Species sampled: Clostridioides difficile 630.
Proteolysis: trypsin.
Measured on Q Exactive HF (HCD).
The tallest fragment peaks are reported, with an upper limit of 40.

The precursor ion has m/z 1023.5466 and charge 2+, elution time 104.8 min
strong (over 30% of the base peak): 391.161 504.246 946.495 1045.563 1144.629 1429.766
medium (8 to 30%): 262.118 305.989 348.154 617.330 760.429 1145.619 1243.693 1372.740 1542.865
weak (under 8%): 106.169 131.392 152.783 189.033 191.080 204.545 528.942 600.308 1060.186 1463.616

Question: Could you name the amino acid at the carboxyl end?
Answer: Arginine, symbol R.

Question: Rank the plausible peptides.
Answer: (+43.01)-FAELLGEVVVADTKENLR
Match confidence: 85%
Also possible: another sequence or form (15%)

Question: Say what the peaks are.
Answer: b1 191.080, b2 262.118, b3 391.161, b4 504.246, b5 617.330, y6 760.429, y8 946.495, y9 1045.563, y10 1144.629, y11 1243.693, y12 1372.740, y13 1429.766, y14 1542.865

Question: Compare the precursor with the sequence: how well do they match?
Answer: The calculated value is m/z 1023.5469, and the resulting error is -0.3 ppm.

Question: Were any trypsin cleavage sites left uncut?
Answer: 1 found, after K14.

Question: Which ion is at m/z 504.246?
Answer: m/z 504.246 is labelled b4, which refers to the first 4 residues (FAEL), charge 1+.